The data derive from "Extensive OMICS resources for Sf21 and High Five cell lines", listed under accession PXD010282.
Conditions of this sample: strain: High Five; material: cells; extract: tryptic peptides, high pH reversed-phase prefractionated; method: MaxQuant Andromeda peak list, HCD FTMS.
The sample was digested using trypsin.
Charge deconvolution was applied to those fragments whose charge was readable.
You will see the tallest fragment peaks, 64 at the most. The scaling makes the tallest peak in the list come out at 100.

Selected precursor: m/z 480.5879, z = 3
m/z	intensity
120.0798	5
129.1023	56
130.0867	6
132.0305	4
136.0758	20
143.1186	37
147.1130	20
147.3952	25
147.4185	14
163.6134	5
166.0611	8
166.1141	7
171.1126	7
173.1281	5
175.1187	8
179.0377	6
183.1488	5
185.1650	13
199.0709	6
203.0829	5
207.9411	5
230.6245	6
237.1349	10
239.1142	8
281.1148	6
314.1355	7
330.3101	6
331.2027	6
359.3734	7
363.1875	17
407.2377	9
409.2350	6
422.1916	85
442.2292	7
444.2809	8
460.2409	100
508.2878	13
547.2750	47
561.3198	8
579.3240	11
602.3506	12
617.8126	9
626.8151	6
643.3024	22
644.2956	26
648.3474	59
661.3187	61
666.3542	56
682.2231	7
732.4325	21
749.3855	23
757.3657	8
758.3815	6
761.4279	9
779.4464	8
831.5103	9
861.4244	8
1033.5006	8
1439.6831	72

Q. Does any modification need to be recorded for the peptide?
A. Nope.

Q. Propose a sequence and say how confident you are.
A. GIVHTASLNSPSEK
Est. probability: 0.99

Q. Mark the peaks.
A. y(1)-H2O at 129.10, y(1)-NH3 at 130.09, a(2) at 143.12, y(1) at 147.11, b(2) at 171.11, y(4)++ at 230.62, VH internal at 237.13, HT internal at 239.11, PSE internal at 314.14, y(3) at 363.19, b(4) at 407.24, y(4)-H2O at 442.23, y(4) at 460.24, b(5) at 508.29, y(5) at 547.28, b(6)-H2O at 561.32, b(6) at 579.32, y(12)-NH3++ at 626.82, y(6)-H2O at 643.30, y(6)-NH3 at 644.30, b(7)-H2O at 648.35, y(6) at 661.32, b(7) at 666.35, y(7)-NH3 at 757.37, b(8)-H2O at 761.43, b(8) at 779.45, y(8) at 861.42, y(10) at 1033.50